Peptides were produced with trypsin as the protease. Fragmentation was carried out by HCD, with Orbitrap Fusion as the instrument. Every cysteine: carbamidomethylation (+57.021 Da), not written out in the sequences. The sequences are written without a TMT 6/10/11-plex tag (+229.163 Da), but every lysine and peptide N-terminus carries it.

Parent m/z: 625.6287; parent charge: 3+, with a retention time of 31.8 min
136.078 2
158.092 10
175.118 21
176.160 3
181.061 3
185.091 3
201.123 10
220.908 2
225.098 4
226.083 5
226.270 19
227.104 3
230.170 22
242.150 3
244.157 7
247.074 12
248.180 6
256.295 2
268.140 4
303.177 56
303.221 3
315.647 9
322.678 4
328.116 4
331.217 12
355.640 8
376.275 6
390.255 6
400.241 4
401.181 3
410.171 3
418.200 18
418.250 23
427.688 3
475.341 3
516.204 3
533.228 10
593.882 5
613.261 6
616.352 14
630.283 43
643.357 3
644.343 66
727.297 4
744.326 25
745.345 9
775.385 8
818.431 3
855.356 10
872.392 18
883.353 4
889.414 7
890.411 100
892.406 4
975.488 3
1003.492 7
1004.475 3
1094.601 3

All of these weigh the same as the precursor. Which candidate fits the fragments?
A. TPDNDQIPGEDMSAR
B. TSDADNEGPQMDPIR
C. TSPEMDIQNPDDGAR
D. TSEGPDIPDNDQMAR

Answer: C (TSPEMDIQNPDDGAR). Looking at matched b and y ions, we get 2 for A, 3 for B, 14 for C and 3 for D.

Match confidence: 99%
Ions assigned:
- y1-NH3, 158.092
- y1, 175.118
- int SP, 185.091
- int PE, 227.104
- cleaved tag, 230.170
- int IQ, 242.150
- int MD, 247.074
- y3, 303.177
- a1, 303.221
- y6^2, 315.647
- int PDD, 328.116
- b1, 331.217
- a2, 390.255
- b2-H2O, 400.241
- y4-NH3, 401.181
- y4, 418.200
- b2, 418.250
- y8-H2O^2, 427.688
- y5-NH3, 516.204
- y5, 533.228
- y6-NH3, 613.261
- a4, 616.352
- y6, 630.283
- b4, 644.343
- y7-NH3, 727.297
- y7, 744.326
- b5, 775.385
- y8-NH3, 855.356
- y8, 872.392
- b6, 890.411
- b7, 1003.492